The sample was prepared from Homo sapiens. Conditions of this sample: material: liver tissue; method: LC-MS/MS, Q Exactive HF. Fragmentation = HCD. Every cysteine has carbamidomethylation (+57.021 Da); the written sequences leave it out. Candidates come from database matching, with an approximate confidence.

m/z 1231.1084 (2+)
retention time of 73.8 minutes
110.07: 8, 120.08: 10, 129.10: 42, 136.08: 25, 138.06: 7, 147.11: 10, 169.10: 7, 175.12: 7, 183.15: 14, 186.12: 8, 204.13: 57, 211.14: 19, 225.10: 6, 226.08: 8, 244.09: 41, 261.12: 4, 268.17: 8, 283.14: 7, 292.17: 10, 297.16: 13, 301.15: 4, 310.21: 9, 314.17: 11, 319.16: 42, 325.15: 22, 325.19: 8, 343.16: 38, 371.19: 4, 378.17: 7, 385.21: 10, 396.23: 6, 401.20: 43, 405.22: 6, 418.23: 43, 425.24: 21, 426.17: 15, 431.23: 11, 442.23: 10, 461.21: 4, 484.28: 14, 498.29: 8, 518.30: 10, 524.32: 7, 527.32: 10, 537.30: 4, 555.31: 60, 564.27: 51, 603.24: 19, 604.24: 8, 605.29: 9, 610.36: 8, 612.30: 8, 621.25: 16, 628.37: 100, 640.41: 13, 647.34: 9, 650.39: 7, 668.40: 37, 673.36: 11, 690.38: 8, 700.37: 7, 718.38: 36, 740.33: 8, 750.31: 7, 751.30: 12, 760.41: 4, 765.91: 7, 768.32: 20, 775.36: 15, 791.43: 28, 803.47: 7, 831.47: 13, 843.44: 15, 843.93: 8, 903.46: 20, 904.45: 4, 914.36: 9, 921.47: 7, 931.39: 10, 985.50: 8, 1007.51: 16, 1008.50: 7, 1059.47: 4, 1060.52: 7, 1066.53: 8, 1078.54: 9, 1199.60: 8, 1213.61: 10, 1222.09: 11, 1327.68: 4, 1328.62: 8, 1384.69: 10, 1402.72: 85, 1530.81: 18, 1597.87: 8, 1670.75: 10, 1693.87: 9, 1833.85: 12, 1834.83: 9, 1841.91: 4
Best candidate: ENVYDFYKPNLASEYPIVDGK
Match confidence: 90%
PTMs: none
Mass error: +7.0 ppm
Bonds covered: 14 of 20
What each peak is:
* 120.08 = imm. F
* 129.10 = y1-H2O
* 136.08 = imm. Y
* 147.11 = y1
* 183.15 = int(PI-CO)
* 186.12 = y2-H2O
* 204.13 = y2
* 211.14 = int(PI)
* 226.08 = b2-H2O
* 244.09 = b2
* 261.12 = int(YP)
* 292.17 = int(YK)
* 301.15 = y3-H2O
* 310.21 = int(PIV)
* 319.16 = y3
* 325.15 = b3-H2O
* 325.19 = int(PNL)
* 343.16 = b3
* 378.17 = int(VYD)
* 385.21 = int(IVDG)
* 396.23 = int(PNLA)
* 401.20 = y4-NH3
* 418.23 = y4
* 425.24 = int(PIVD)
* 426.17 = int(YDF)
* 603.24 = b5-H2O
* 610.36 = y6-H2O
* 612.30 = int(PNLASE)
* 621.25 = b5
* 628.37 = y6
* 740.33 = a6
* 750.31 = b6-H2O
* 751.30 = b6-NH3
* 765.91 = y14 2+
* 768.32 = b6
* 791.43 = y7
* 914.36 = b7-NH3
* 931.39 = b7
* 1007.51 = y9
* 1078.54 = y10
* 1222.09 = p-H2O 2+
* 1402.72 = y13
* 1530.81 = y14
* 1833.85 = b15